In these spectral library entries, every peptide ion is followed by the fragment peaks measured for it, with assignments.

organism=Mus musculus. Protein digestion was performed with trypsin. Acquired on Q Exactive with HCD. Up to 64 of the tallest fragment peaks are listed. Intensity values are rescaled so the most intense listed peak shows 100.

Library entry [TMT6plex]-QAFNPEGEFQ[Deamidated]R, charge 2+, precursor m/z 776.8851
{102.056, 6} "imm E"
{110.072, 21}
{112.087, 8} "imm R-NH3"
{115.087, 5}
{116.071, 9}
{120.081, 30} "imm F"
{136.076, 5}
{158.093, 11} "y1-NH3+"
{173.150, 8}
{175.119, 48} "y1+"
{175.156, 8}
{176.160, 11}
{186.154, 7}
{188.160, 13}
{199.108, 4} "internal PE-CO"
{226.082, 6}
{226.119, 4}
{227.103, 13} "internal PE"
{230.170, 100} "whole tag"
{247.197, 12}
{249.124, 6} "internal EF-CO"
{269.125, 5}
{277.119, 9} "internal EF"
{284.124, 10} "internal PEG"
{301.208, 4}
{304.161, 4} "y2+"
{330.234, 32} "a1+"
{356.185, 13}
{358.229, 55} "b1+"
{376.276, 21}
{401.271, 11} "a2+"
{413.166, 7} "internal PEGE"
{429.266, 37} "b2+"
{434.205, 6} "y3-NH3+"
{451.231, 20} "y3+"
{459.314, 5}
{463.308, 6}
{489.360, 4}
{548.340, 7} "a3+"
{574.304, 13}
{576.335, 19} "b3+"
{637.294, 26} "y5+"
{659.428, 5}
{662.384, 6} "a4+"
{690.378, 44} "b4+"
{711.361, 6}
{711.901, 5}
{712.401, 6}
{768.873, 4}
{863.389, 11} "y7+"
{888.477, 4} "a6+"
{916.473, 6} "b6+"
{960.404, 4} "y8-NH3+"
{977.432, 6} "y8+"
{1102.542, 4} "b8+"
{1103.540, 5} "b8+ isotope"
{1124.497, 4} "y9+"
{1125.504, 6}
{1195.537, 9} "y10+"
{1196.539, 9} "y10+ isotope"
{1379.623, 4}
{1395.635, 15}
{1396.642, 17}
{1398.642, 19}
Confidence: 0.99

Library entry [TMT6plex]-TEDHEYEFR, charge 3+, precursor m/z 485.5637
{102.056, 14} "imm E"
{110.072, 79} "imm H"
{112.087, 4} "imm R-NH3"
{114.092, 11}
{116.071, 13}
{120.081, 7} "imm F"
{136.076, 20} "imm Y"
{142.087, 11}
{144.102, 19}
{146.081, 6}
{158.093, 7} "y1-NH3+"
{158.118, 100}
{160.097, 6}
{170.118, 15}
{172.134, 5}
{175.119, 18} "y1+"
{184.134, 10}
{186.076, 54}
{188.128, 67}
{190.071, 4}
{190.098, 5}
{200.129, 7}
{202.144, 12}
{206.139, 9}
{218.139, 13}
{222.163, 8}
{228.160, 4}
{230.139, 7}
{230.171, 19} "whole tag"
{242.139, 4}
{244.155, 11}
{247.108, 4}
{262.165, 9}
{265.119, 6}
{301.176, 4}
{301.211, 5}
{305.161, 10} "y2-NH3+"
{316.147, 4}
{317.171, 21}
{319.187, 4}
{319.223, 7}
{322.188, 31} "y2+"
{329.171, 12}
{331.219, 9} "b1+"
{333.674, 14}
{342.679, 18}
{347.218, 5}
{356.677, 11} "b4++"
{357.239, 5}
{373.198, 13}
{375.250, 29}
{376.276, 12}
{377.192, 6}
{421.198, 6} "b5++"
{432.266, 5} "a2+"
{451.231, 4} "y3+"
{460.260, 11} "b2+"
{487.301, 8}
{503.304, 4}
{505.320, 8}
{562.369, 5}
{575.288, 52} "b3+"
{614.294, 16} "y4+"
{743.334, 7} "y5+"
Confidence: 0.99

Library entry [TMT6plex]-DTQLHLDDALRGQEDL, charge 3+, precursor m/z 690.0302
{101.071, 2} "imm Q"
{102.056, 2} "imm E"
{110.072, 100} "imm H"
{115.087, 3}
{120.081, 3}
{136.076, 3}
{175.119, 6}
{178.134, 2}
{186.088, 2} "internal GQ"
{188.160, 2}
{201.124, 4}
{213.087, 2}
{223.156, 6} "internal LH-CO"
{230.171, 18} "whole tag"
{251.150, 7} "internal LH"
{273.213, 3}
{278.651, 2}
{288.204, 2}
{302.099, 3} "internal DDA"
{338.183, 2}
{345.198, 15} "b1+"
{376.276, 7}
{398.730, 12}
{412.727, 17} "b5++"
{418.250, 3} "a2+"
{428.236, 2} "b2-H2O+"
{446.246, 9} "b2+"
{463.272, 11}
{469.270, 2} "b6++"
{502.282, 2}
{504.337, 3}
{526.783, 3} "b7++"
{530.278, 7}
{546.310, 8} "a3+"
{556.292, 4} "b3-H2O+"
{569.233, 2}
{574.304, 58} "b3+"
{584.297, 5} "b8++"
{584.798, 6} "b8++ isotope"
{586.259, 2}
{587.326, 3}
{619.815, 3} "b9++"
{620.320, 4} "b9++ isotope"
{625.793, 3}
{646.324, 6}
{659.393, 16} "a4+"
{687.388, 53} "b4+"
{699.342, 2} "y6-H2O+"
{770.381, 10}
{824.448, 3} "b5+"
{829.454, 2}
{885.408, 9}
{900.493, 6}
{969.482, 5}
{998.496, 2} "y9-H2O+"
{1000.434, 10}
{1015.516, 5}
{1096.500, 2}
{1113.518, 8} "y10-H2O+"
{1130.543, 3}
{1131.550, 3}
{1224.709, 2}
{1243.632, 3}
{1250.584, 2}
Confidence: 0.90

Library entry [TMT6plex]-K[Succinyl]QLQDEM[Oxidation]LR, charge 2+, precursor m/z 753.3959
{102.056, 4} "imm E"
{110.072, 8}
{112.087, 5} "imm R-NH3"
{115.087, 4}
{116.071, 5}
{156.114, 5}
{158.093, 12} "y1-NH3+"
{169.134, 4}
{173.150, 4}
{175.119, 39} "y1+"
{176.160, 8}
{186.153, 5}
{188.160, 7}
{213.087, 5}
{230.171, 100} "whole tag"
{245.077, 5}
{247.197, 7}
{271.178, 6} "y2-NH3+"
{273.213, 5}
{288.204, 9} "y2+"
{313.244, 4}
{350.215, 4}
{354.214, 6}
{371.241, 16} "y3-CH4SO+"
{376.276, 37}
{423.813, 6}
{448.240, 4}
{458.282, 28} "b1+"
{482.273, 4}
{500.283, 52} "y4-CH4SO+"
{558.347, 6} "a2+"
{564.279, 7} "y4+"
{586.340, 31} "b2+"
{588.283, 6}
{590.408, 4}
{615.312, 4} "y5-CH4SO+"
{623.287, 7}
{643.842, 8}
{671.387, 38}
{678.379, 6}
{678.880, 7}
{686.357, 10}
{686.858, 13}
{689.885, 15}
{699.425, 14} "b3+"
{701.372, 4}
{712.885, 7}
{721.397, 75} "precursor-CH4SO++"
{744.879, 6} "precursor-NH3++"
{799.487, 4} "a4+"
{827.484, 9} "b4+"
{842.491, 6}
{942.511, 35} "b5+"
{1043.552, 4} "a6+"
{1071.552, 10} "b6+"
{1154.593, 6} "b7-CH4SO+"
{1184.642, 4}
{1186.647, 4}
{1267.640, 6}
{1268.635, 6}
{1283.660, 9}
{1284.659, 17}
{1285.660, 19}
{1286.667, 25}
Confidence: 0.90

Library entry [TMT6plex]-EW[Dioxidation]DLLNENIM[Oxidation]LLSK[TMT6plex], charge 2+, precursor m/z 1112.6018
{141.102, 4}
{169.097, 7}
{173.150, 3}
{175.156, 3}
{176.160, 4}
{186.153, 4}
{188.160, 7}
{226.082, 3} "internal NE-H2O"
{228.135, 3} "internal LN"
{230.170, 72} "whole tag"
{244.093, 6} "internal NE"
{248.180, 3}
{268.165, 3}
{301.244, 2}
{331.218, 13} "a1+"
{358.137, 3} "internal NEN"
{359.213, 17} "b1+"
{376.240, 26}
{376.276, 36} "y1+"
{463.308, 48} "y2+"
{501.324, 5}
{549.287, 8} "a2+"
{576.392, 23} "y3+"
{577.283, 10} "b2+"
{581.283, 3}
{594.309, 4}
{595.294, 3}
{614.409, 5}
{620.324, 10}
{630.406, 3}
{674.299, 3} "b3-H2O+"
{689.476, 13} "y4+"
{691.309, 3}
{692.309, 100} "b3+"
{694.848, 3}
{772.514, 23} "y5-CH4SO+"
{777.399, 3} "a4+"
{805.393, 30} "b4+"
{843.474, 3}
{885.599, 6} "y6-CH4SO+"
{890.484, 6} "a5+"
{918.478, 23} "b5+"
{971.539, 3}
{999.640, 7} "y7-CH4SO+"
{1032.521, 12} "b6+"
{1045.568, 3}
{1071.593, 4}
{1072.089, 5}
{1080.601, 17} "precursor-CH4SO++"
{1081.103, 25} "precursor-CH4SO++ isotope"
{1128.686, 3} "y8-CH4SO+"
{1161.563, 9} "b7+"
{1242.723, 5} "y9-CH4SO+"
{1243.730, 5} "y9-CH4SO+ isotope"
{1247.603, 3} "a8+"
{1258.581, 3} "b8-NH3+"
{1275.606, 11} "b8+"
{1355.809, 3} "y10-CH4SO+"
{1360.699, 3} "a9+"
{1388.692, 5} "b9+"
{1468.883, 3}
{1469.899, 3}
{1471.726, 3} "b10-CH4SO+"
{2005.060, 3}
Confidence: 0.90